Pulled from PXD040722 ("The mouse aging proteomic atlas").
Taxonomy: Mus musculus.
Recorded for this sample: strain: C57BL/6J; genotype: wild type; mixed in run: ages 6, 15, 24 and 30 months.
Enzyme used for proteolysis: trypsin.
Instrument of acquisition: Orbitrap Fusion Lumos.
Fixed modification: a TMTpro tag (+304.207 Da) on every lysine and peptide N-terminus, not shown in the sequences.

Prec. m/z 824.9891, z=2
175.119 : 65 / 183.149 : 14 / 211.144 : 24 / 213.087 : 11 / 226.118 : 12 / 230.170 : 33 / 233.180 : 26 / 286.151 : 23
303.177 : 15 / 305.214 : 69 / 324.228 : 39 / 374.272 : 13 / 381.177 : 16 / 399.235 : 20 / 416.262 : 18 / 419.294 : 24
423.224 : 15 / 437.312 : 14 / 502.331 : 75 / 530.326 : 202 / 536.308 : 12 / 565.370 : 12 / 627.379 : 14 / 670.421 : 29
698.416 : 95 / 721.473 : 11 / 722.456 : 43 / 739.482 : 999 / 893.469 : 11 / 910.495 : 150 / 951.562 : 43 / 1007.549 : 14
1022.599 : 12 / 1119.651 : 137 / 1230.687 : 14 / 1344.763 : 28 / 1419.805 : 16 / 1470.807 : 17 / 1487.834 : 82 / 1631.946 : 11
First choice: PQPAPDPLLLQR
Confidence: 99%
Modified residues: only the fixed ones; Matched intensity: 90%; Bonds covered: 8 of 11; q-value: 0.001; From protein: Fermitin family homolog 3 (Fermt3, Q8K1B8); Observed mass: 1647.964 Da; Residues whose order the peaks leave open: P1-Q2, P5-D6
Fragment ions:
175.119,y(1)
303.177,y(2)
416.262,y(3)
739.482,y(6)
951.562,y(8)
1022.599,y(9)
1119.651,y(10)
530.326,b(2)
627.379,b(3)
698.416,b(4)
910.495,b(6)
1007.549,b(7)
286.151,y(2)-NH3
399.235,y(3)-NH3
722.456,y(6)-NH3
1230.687,y(11)-NH3
893.469,b(6)-NH3
374.272,a(1)
502.331,a(2)
670.421,a(4)
183.149,internal-PL-CO
211.144,internal-PL
213.087,internal-PD
226.118,internal-QP
324.228,internal-PLL
381.177,internal-PAPD
423.224,internal-PDPL
437.312,internal-PLLL
536.308,internal-PDPLL
565.370,internal-PLLLQ
305.214,cleaved tag